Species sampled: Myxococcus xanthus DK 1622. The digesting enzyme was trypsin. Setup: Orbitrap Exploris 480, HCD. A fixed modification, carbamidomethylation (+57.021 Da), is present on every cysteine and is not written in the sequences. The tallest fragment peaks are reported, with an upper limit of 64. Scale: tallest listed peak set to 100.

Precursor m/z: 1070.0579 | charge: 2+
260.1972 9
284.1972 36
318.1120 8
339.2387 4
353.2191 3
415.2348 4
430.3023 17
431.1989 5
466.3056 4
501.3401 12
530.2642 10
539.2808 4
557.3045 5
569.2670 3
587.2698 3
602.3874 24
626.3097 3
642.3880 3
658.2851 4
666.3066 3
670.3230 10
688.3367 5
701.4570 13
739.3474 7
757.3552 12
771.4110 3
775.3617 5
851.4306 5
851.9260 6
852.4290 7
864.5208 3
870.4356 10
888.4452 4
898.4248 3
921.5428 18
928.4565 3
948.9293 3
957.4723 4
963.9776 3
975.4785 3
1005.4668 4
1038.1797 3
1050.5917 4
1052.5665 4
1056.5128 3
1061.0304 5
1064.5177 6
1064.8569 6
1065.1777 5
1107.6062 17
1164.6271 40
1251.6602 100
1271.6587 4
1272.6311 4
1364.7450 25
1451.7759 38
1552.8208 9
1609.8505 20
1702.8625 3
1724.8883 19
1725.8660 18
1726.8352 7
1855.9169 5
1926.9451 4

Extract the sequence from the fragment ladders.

The neutral mass is 2138.101 Da for the 2+ precursor at m/z 1070.0579.

We read the y series from the C-terminus, starting from water plus a proton (19.018):
y2 260.1972: +241.1794 = a mass that would fit K + L/I
y4 430.3023: +170.1051 = a mass that would fit A + V, or G + L/I
y5 501.3401: +71.0378 = A
y6 602.3874: +101.0473 = T
y7 701.4570: +99.0696 = V
y8 864.5208: +163.0638 = Y
y9 921.5428: +57.0220 = G
y10 1050.5917: +129.0489 = E
y11 1107.6062: +57.0145 = G
y12 1164.6271: +57.0209 = G
y13 1251.6602: +87.0331 = S
y14 1364.7450: +113.0848 = L/I
y15 1451.7759: +87.0309 = S
y16 1552.8208: +101.0449 = T
y17 1609.8505: +57.0297 = G
y19 1855.9169: +246.0664 = a mass that would fit D + M
y20 1926.9451: +71.0282 = A
Taking the last y ion from MH+ leaves 212.16 = a mass that would fit L/I + V

Reading the b ions from the N-terminus, with a proton (1.007) as the start:
b? 284.1972: +283.1899 = an open gap
b? 415.2348: +131.0376 = M
b? 530.2642: +115.0294 = D
b? 688.3367: +158.0725 = a mass that would fit A + S, or G + T
b? 775.3617: +87.0250 = S
b? 888.4452: +113.0835 = L/I
b? 975.4785: +87.0333 = S

Reading, N- to C-terminus: (212.16 Da)AMDGTSLSGGEGYVTA(170.1051 Da)(241.1794 Da) (unresolved stretches are given as masses). Leu and Ile weigh the same, so both are written L.

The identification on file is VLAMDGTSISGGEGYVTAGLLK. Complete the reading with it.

Gap 212.16 -> VL (212.152)
Gap 170.1051 -> GL (170.106)
Gap 241.1794 -> LK (241.179)
Whole peptide: calculated 2138.093 Da, measured 2138.101.

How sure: firm
Peaks accounted for: y13 (1251.6602); y12 (1164.6271); y15 (1451.7759); b3 (284.1972); y14 (1364.7450); y6 (602.3874); y17 (1609.8505); y9 (921.5428); y4 (430.3023); y11 (1107.6062); y7 (701.4570); y5 (501.3401); b8-H2O (757.3552); b9-H2O (870.4356); b5 (530.2642); b7-H2O (670.3230); y16 (1552.8208); y2 (260.1972); int AMD (318.1120); int LAMD (431.1989); b7 (688.3367); b8 (775.3617); y19 (1855.9169); y10 (1050.5917); y20 (1926.9451); b10-H2O (957.4723); b9 (888.4452); b4 (415.2348); y8 (864.5208); y19++ (928.4565); b10 (975.4785); y20++ (963.9776)